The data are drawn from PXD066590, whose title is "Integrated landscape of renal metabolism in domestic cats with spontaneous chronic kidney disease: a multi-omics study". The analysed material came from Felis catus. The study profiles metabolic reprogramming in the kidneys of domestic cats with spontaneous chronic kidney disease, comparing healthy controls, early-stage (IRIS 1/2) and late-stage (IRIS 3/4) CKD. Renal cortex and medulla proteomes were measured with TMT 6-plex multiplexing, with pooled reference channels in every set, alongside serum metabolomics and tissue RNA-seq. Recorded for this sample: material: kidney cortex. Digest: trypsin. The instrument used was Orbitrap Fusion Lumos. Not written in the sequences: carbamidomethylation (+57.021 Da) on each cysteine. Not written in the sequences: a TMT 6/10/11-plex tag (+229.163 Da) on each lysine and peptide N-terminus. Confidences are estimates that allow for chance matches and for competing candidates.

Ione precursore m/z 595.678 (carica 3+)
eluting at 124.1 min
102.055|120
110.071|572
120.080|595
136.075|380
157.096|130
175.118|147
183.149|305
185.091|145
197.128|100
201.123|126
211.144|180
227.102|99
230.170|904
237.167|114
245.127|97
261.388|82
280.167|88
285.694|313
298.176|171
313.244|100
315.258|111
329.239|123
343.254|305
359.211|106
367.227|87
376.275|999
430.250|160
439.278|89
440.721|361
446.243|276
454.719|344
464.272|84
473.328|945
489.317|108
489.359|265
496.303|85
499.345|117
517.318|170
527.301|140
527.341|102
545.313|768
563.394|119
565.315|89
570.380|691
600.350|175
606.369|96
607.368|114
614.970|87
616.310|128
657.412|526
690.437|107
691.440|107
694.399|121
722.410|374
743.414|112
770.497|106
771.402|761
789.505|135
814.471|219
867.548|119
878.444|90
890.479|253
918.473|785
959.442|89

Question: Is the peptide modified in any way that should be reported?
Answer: No, nothing to report.

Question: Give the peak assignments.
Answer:
376.28 → y1 +K
473.33 → y2 +P
237.17 → y2^2
570.38 → y3 +P
285.69 → y3^2
657.41 → y4 +S
770.50 → y5 +L
867.55 → y6 +P
359.21 → b1 +E
446.24 → b2 +S
545.31 → b3 +V
771.40 → b5 +PE
918.47 → b6 +F
527.30 → b3-18
517.32 → a3
743.41 → a5
890.48 → a6
157.10 → int SP-28
183.15 → int PL-28
185.09 → int SP
197.13 → int VP
201.12 → int LS
211.14 → int PL
227.10 → int PE
245.13 → int FP
280.17 → int PLS-18
298.18 → int PLS
102.06 → E immonium
120.08 → F immonium
230.17 → cleaved tag

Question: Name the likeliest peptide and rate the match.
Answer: ESVPEFPLSPPK
Match probability: 99%

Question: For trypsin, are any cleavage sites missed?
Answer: None present.

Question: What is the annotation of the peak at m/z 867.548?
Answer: The peak at m/z 867.548 is y6: the last 6 residues (PLSPPK), charge 1+.